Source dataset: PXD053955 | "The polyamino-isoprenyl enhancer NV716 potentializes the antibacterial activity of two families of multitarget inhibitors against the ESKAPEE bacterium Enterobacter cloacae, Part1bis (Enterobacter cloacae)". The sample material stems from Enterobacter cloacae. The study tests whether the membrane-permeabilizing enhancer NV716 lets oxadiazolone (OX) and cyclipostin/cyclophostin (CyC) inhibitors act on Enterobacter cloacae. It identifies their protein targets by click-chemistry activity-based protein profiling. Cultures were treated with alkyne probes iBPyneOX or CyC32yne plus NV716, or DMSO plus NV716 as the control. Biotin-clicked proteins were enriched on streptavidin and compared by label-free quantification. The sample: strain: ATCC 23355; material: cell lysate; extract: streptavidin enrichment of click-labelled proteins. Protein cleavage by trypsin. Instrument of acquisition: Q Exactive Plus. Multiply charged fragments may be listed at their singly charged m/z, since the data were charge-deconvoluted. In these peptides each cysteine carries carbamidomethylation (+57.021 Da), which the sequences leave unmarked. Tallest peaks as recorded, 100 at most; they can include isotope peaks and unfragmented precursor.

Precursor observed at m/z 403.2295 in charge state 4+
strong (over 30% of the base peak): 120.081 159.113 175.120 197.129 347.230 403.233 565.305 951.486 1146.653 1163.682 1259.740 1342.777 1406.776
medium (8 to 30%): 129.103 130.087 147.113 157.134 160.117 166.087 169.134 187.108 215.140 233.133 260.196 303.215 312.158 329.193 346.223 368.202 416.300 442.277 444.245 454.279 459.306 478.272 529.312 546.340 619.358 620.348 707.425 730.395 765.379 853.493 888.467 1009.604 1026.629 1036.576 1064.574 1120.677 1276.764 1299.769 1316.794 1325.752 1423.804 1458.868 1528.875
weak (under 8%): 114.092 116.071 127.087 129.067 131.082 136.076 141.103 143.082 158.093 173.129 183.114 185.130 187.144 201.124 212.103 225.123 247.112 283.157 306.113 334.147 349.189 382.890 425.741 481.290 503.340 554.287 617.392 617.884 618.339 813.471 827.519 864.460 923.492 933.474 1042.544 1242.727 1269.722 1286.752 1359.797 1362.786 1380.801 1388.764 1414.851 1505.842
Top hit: SVM[Oxidation]LHRPNLSLK[Carbamyl]R
Match confidence: 90%
Intensity explained: 49%; Neutral mass: 1608.889 Da; Residues whose order the peaks leave open: S1-V2, R6-N8
Peak labels: 175.120 y1, 346.223 y2, 459.306 y3, 546.340 y4, 1026.629 y8, 1163.682 y9, 1276.764 y10, 1423.804 y11, 187.108 b2, 334.147 b3, 951.486 b8, 1064.574 b9, 158.093 y1-NH3, 329.193 y2-NH3, 442.277 y3-NH3, 529.312 y4-NH3, 853.493 y7-NH3, 1009.604 y8-NH3, 1146.653 y9-NH3, 1259.740 y10-NH3, 1359.797 y11-CH4SO, 1406.776 y11-NH3, 1458.868 y12-CH4SO, 1505.842 y12-NH3, 933.474 b8-H2O, 159.113 a2, 923.492 a8, 1036.576 a9, 403.233 prec^4, 173.129 internal LS-CO, 183.114 internal LS-H2O, 201.124 internal LS, 212.103 internal PN, 247.112 internal VM[Oxidation], 481.290 internal RPNL, 554.287 internal M[Oxidation]LHR, 160.117 a2+i